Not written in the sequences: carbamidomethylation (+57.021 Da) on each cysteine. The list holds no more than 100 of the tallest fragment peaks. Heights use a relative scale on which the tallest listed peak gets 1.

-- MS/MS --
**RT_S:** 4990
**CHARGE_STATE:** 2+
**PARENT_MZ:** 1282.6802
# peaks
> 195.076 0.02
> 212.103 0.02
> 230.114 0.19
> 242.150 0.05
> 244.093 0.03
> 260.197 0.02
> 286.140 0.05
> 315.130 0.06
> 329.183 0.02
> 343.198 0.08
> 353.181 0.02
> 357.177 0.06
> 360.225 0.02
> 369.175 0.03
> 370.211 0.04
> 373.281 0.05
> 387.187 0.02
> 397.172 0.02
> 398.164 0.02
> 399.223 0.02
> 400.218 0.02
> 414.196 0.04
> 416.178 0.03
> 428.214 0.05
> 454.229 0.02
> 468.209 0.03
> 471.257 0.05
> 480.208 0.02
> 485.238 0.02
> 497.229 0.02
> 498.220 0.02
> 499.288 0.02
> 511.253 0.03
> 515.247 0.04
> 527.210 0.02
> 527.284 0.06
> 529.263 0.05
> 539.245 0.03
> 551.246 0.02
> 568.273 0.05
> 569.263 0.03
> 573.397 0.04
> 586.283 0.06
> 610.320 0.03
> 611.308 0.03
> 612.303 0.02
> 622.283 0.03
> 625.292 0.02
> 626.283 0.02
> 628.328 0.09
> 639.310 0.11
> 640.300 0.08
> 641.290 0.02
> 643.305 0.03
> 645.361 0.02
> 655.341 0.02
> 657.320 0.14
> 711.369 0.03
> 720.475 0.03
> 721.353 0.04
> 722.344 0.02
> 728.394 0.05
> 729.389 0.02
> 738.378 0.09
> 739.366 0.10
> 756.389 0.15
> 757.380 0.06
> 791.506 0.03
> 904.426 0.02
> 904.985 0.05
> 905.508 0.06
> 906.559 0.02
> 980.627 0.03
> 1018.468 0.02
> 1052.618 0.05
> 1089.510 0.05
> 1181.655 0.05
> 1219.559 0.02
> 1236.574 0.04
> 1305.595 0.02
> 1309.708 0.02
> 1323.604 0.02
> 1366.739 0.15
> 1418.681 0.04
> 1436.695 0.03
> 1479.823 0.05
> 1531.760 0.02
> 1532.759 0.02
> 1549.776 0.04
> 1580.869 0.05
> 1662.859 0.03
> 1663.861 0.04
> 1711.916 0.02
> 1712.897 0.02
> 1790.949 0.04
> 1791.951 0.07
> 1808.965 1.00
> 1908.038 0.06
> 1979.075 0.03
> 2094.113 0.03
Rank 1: TQLQDAVPMTLGQEFNAFSILLK - confident
Calculated monoisotopic mass: 2563.3356 Da; Precursor mass error: +4.0 ppm; Intensity explained: 70%; Backbone bonds with an ion: 17 of 22; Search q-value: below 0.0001; Order taken from the database: T1-Q2, F15-N16, A17-F18, S19-I20, L22-K23
Ions assigned: b2-H2O (212.103); b2 (230.114); internal QL (242.150); internal QD (244.093); y2 (260.197); internal DAV (286.140); internal QDA (315.130); b3 (343.198); internal LQD (357.177); internal QLQ (370.211); y3 (373.281); internal TLGQ (400.218); internal QDAV (414.196); internal LQDA (428.214); b4-NH3 (454.229); b4 (471.257); internal QLQD (485.238); b5-H2O (568.273); b5-NH3 (569.263); y5 (573.397); b5 (586.283); b6-H2O (639.310); b6-NH3 (640.300); b6 (657.320); a7 (728.394); a7 isotope (729.389); b7-H2O (738.378); b7-NH3 (739.366); b7 (756.389); b7 isotope (757.380); y7 (791.506); y16^2+ (904.985); y9 (1052.618); y10 (1181.655); y11 (1309.708); y12 (1366.739); y13 (1479.823); y14 (1580.869); y15 (1711.916); y15 isotope (1712.897); y16-H2O (1790.949); y16-NH3 (1791.951); y16 (1808.965); y17 (1908.038); y18 (1979.075); y19 (2094.113)

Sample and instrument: Species of origin: Photorhabdus laumondii. Protease used: trypsin. The instrument used was Q Exactive.